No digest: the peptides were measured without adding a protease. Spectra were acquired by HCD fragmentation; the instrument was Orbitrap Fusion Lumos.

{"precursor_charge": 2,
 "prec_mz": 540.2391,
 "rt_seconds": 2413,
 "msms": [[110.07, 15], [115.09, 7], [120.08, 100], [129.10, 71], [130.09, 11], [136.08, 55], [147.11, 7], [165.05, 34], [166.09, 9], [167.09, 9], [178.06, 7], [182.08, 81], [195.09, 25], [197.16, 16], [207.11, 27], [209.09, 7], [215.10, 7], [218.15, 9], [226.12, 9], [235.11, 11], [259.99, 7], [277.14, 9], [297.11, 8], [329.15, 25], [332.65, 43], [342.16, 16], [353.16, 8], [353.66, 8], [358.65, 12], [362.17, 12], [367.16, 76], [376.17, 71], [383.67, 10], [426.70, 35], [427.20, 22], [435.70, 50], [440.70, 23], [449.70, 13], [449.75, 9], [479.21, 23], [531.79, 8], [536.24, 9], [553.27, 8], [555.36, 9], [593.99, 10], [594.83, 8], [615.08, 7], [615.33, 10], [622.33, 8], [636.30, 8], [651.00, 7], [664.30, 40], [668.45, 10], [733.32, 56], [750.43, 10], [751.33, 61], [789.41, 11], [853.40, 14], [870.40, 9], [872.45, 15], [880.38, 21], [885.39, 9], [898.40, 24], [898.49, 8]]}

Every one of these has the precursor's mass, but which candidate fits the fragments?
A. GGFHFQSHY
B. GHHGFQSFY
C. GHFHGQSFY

C
Totals of matched b and y ions: 3 for A, 11 for B and 13 for C.

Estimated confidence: 99%
Labelled peaks: 110.07: H immonium, 120.08: F immonium, 136.08: Y immonium, 167.09: a(2), 182.08: y(1), 195.09: b(2), 207.11: internal-SF-CO, 235.11: internal-SF, 329.15: y(2), 332.65: b(6) 2+, 342.16: b(3), 367.16: b(7)-H2O 2+, 376.17: b(7) 2+, 440.70: b(8)-H2O 2+, 449.70: b(8) 2+, 479.21: b(4), 536.24: b(5), 636.30: a(6), 664.30: b(6), 733.32: b(7)-H2O, 751.33: b(7), 870.40: a(8), 880.38: b(8)-H2O, 885.39: y(7), 898.40: b(8)